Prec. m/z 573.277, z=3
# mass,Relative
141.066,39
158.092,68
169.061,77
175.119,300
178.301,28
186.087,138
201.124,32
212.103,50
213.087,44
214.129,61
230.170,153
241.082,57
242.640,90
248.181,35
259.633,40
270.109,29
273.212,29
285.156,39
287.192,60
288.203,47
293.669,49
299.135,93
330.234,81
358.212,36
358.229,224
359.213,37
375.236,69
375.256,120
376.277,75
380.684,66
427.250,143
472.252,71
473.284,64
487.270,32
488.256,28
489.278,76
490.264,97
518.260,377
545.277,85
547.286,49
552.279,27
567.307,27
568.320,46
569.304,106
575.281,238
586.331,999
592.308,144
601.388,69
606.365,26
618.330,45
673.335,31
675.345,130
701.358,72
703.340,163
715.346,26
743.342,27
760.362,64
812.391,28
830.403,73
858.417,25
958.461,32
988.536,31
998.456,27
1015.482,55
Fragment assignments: 175.12 = y1 +R, 288.20 = y2 +L, 375.24 = y3 +S, 489.28 = y4 +N, 586.33 = y5 +P, 293.67 = y5^2, 701.36 = y6 +D, 830.40 = y7 +E, 958.46 = y8 +Q, 1015.48 = y9 +G, 287.19 = b1 +(tmt)-G, 358.23 = b2 +A, 518.26 = b3 +C(cam), 575.28 = b4 +G, 703.34 = b5 +Q, 760.36 = b6 +G, 158.09 = y1-NH3, 358.21 = y3-NH3, 472.25 = y4-NH3, 568.32 = y5-H2O, 569.30 = y5-NH3, 285.16 = y5-NH3^2, 812.39 = y7-H2O, 998.46 = y9-NH3, 743.34 = b6-NH3, 330.23 = a2, 490.26 = a3, 547.29 = a4, 675.35 = a5, 186.09 = int GQ, 201.12 = int SL, 212.10 = int PN, 213.09 = int DP, 299.14 = int PNS, 230.17 = tag ion
Proposed sequence: (tmt)-GAC(cam)GQGQEDPNSLR
Assignment confidence: very strong
Also possible: -
Modified residues: a TMT 6/10/11-plex tag on the N-terminus and carbamidomethylation on C3 | Molecular formula: C65[13C]4H113N22[15N]O26S | Calculated mass: 1716.8052 Da | Matched intensity: 73% | Cleavages seen: 13 of 13 | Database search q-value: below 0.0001 | Neutral mass: 1716.809 Da

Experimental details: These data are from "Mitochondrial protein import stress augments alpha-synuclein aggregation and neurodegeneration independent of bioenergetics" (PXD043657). Source species: Mus musculus. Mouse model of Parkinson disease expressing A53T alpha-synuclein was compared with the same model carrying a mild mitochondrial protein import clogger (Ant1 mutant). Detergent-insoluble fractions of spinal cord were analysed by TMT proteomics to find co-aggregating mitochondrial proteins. Sample conditions: material: spinal cord, Triton X-100 insoluble fraction; extract: 0.5% Triton X-100 insoluble fraction. Enzyme: trypsin. Data were collected on Orbitrap Fusion Lumos.